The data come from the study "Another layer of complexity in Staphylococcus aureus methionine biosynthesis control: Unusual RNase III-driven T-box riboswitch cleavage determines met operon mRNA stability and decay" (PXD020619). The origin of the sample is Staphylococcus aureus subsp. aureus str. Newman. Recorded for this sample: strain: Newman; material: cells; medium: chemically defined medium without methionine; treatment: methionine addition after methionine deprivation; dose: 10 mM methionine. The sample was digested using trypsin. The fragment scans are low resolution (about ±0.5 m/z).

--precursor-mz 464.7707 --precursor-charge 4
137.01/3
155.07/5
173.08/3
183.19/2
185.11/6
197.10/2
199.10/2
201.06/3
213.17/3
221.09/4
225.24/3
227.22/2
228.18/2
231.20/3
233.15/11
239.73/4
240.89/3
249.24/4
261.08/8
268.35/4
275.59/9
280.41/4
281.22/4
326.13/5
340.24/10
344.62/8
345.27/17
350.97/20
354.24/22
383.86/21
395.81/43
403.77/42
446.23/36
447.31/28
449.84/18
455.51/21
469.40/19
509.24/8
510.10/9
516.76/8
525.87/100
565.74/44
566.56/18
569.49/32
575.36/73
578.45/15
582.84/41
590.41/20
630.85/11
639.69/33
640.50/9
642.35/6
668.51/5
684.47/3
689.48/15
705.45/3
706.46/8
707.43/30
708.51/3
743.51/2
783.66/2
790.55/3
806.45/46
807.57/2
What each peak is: 340.24: y4; 350.97: y10+++; 354.24: b7++; 395.81: y8++; 403.77: b8++; 469.40: y9++; 525.87: y10++; 575.36: y11++; 578.45: b6; 590.41: y6; 639.69: y12++; 689.48: y7; 707.43: b7; 708.51: b7 isotope; 790.55: y8; 806.45: b8; 807.57: b8 isotope
Call: SGK(+8)PTVEVIFTVLHAGGK(+8)
Confidence: confident
Mods: a heavy SILAC label on K3 and a heavy SILAC label on K18 | Monoisotopic mass: 1855.0538 Da | Cleavages seen: 8 of 17 | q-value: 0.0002 | Observed mass: 1855.054 Da | Order not shown by the fragments: S1-V6, L13-H14, A15-K18